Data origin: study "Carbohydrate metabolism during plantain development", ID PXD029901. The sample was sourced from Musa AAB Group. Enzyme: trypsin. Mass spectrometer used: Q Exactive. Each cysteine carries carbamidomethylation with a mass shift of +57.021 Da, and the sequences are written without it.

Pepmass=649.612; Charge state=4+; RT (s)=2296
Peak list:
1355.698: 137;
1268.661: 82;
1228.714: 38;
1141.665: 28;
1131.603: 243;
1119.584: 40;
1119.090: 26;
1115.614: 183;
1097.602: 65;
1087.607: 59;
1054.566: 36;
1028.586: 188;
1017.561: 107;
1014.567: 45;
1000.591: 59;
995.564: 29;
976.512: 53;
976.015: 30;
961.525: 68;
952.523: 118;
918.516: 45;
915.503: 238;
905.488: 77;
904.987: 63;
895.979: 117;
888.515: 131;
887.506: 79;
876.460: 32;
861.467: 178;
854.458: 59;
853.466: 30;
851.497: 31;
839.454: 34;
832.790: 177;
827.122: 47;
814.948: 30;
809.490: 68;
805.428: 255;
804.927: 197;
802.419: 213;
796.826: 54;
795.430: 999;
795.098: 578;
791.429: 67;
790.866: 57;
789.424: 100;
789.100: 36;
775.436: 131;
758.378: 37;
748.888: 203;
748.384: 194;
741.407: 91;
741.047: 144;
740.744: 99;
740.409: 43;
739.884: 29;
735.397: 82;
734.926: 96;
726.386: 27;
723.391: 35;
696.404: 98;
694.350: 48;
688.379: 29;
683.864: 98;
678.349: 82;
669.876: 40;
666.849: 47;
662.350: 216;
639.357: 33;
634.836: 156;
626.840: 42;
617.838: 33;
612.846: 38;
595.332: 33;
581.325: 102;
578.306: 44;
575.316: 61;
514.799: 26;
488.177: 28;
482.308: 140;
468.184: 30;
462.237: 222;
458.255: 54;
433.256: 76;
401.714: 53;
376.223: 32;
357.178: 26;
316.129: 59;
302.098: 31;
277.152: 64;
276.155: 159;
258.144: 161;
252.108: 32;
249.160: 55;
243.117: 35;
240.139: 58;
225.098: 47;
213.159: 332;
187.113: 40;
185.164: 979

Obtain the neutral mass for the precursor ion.
Taking the proton mass 1.00728 off the m/z and then multiplying by 4 gives 2594.419 Da.

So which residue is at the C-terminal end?
K (lysine).

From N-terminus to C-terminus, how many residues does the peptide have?
22 amino acid residues.

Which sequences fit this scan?
VLYLRPSANILSHNELISLWEK
Confidence: high

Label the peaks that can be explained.
a2+ = 185.164 | b2+ = 213.159 | int. SH = 225.098 | int. LY-CO = 249.160 | int. HN = 252.108 | y2-H2O+ = 258.144 | y2+ = 276.155 | int. LY = 277.152 | int. WE = 316.129 | int. NEL = 357.178 | b3+ = 376.223 | int. YLR = 433.256 | y3+ = 462.237 | int. SHNE = 468.184 | y4+ = 575.316 | y10++ = 634.836 | y5+ = 662.350 | y11++ = 678.349 | y12-NH3++ = 726.386 | y19+++ = 740.744 | y6+ = 775.436 | y13++ = 791.429 | y20+++ = 795.098 | y20+++ iso1 = 795.430 | y21+++ = 832.790 | y14-H2O++ = 839.454 | b15++ = 854.458 | y7+ = 888.515 | y17++ = 976.015 | y17++ iso1 = 976.512 | b9+ = 1014.567 | y8+ = 1017.561 | y9+ = 1131.603 | y10+ = 1268.661 | y11+ = 1355.698
Apparently also in the isolation window: DGEWLDVPPIR/2 at m/z 648.83, with b3+ = 302.098 | y4+ = 482.308 | b4+ = 488.177 | y6+ = 696.404 | y7+ = 809.490 | y8+ = 995.564